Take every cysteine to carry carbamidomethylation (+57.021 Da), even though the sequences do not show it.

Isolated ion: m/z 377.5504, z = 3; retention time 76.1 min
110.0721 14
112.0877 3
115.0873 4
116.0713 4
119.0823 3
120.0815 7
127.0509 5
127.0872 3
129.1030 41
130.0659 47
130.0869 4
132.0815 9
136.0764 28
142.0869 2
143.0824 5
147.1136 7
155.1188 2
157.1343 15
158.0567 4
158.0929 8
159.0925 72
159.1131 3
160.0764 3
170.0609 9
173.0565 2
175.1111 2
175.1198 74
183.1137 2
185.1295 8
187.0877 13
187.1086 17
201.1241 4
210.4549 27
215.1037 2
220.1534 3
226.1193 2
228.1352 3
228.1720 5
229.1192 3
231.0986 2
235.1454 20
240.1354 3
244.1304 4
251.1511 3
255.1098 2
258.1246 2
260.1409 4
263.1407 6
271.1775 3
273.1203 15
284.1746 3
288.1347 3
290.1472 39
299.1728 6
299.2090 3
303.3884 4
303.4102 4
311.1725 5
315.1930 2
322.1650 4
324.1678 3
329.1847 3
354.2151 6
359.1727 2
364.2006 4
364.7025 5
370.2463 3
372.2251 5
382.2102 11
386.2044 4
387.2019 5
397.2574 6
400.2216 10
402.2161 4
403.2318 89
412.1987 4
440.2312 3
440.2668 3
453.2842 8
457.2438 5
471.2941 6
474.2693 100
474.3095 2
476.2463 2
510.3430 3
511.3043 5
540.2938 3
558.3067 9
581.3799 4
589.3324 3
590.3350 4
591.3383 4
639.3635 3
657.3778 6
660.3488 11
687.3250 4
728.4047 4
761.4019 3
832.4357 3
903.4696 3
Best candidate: VKAATWALDR
Match probability: 0.98
PTMs: none
Molecular formula: C51H83N15O14
Error: +4.4 ppm
Share of listed intensity explained: 55%
Cleavages seen: 8 of 9
From protein: Delta-1-pyrroline-5-carboxylate synthase (P5CS, Q9VNW6)
Position in protein: 299-308
Species: Drosophila melanogaster
Precursor neutral mass: 1129.629 Da
Residues whose order the peaks leave open: V1-K2
Explained peaks: y1 (175.12), y2 (290.15), y3 (403.23), y4 (474.27), y5 (660.35), y6 (761.40), y7 (832.44), y8 (903.47), b2 (228.17), b3 (299.21), b4 (370.25), b5 (471.29), b6 (657.38), b7 (728.40), y1-NH3 (158.09), y2-NH3 (273.12), y3-NH3 (386.20), y4-NH3 (457.24), y5-NH3(2+) (322.17), b5-H2O (453.28), b6-H2O (639.36), int. AA-CO (115.09), int. AA (143.08), int. AL-CO (157.13), int. AL (185.13), int. LD-CO (201.12), int. AAT-H2O (226.12), int. LD (229.12), int. AAT (244.13), int. WA (258.12), int. TW-CO (260.14), int. KAA (271.18), int. TW (288.13), int. ATW (359.17), int. KAAT (372.23), immonium R-NH3 (112.09), immonium W (159.09)

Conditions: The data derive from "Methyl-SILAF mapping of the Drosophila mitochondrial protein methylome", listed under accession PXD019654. In terms of species, the sample is from Drosophila melanogaster. Digested with trypsin. Method used for fragmentation: HCD.